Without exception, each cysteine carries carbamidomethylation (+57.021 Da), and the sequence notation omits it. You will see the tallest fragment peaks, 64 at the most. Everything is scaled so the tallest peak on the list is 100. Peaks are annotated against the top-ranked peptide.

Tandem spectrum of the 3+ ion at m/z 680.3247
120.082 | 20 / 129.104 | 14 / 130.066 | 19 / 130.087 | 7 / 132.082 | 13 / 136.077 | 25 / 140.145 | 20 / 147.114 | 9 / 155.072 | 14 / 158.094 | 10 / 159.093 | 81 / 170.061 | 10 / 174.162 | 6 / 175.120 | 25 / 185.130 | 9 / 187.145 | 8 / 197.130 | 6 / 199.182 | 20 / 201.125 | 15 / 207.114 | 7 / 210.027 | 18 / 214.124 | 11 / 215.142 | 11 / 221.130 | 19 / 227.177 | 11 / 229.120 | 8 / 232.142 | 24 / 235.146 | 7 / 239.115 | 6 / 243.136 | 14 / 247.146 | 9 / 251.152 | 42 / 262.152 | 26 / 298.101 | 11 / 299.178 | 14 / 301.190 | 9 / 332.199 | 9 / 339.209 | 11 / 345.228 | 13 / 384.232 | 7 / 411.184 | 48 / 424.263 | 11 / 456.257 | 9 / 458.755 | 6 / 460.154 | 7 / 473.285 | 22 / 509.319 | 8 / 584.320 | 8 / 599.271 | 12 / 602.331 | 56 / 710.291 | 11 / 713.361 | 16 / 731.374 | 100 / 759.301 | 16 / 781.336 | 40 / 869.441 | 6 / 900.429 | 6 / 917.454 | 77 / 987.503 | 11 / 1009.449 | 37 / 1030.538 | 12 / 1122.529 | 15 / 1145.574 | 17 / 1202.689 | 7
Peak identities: y1 175.120; y2 232.142; y3 345.228; y4 473.285; y5 602.331; y6 731.374; y7 917.454; y8 1030.538; y9 1145.574; b2 251.152; b3 411.184; b6 710.291; b7 781.336; b9 1009.449; b10 1122.529; y1-NH3 158.094; y4-NH3 456.257; y5-H2O 584.320; y6-H2O 713.361; y7-NH3 900.429; internal-AL 185.130; internal-LD-CO 201.125; internal-LD 229.120; internal-HC 298.101; internal-CPSD 460.154; internal-PSDALD 599.271; imm(W) 159.093
Likeliest peptide: LHCPSDALDLWEEQLGR - 99%
Chemical formula: C88H135N25O29S | Calculated mass: 2037.9578 Da | Bonds covered: 13 of 16 | Species: Homo sapiens | Precursor neutral mass: 2037.952 Da | Residues whose order the peaks leave open: L1-H2, P4-D6

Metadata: In terms of species, the sample is from Homo sapiens. Conditions of this sample: strain: Jurkat clone E6-1; material: cells; medium: RPMI-1640 with 10% FBS. Proteins were cut into peptides with trypsin. Spectra from Q Exactive. Fragment peaks have been charge-reduced to 1+ wherever their charge could be determined.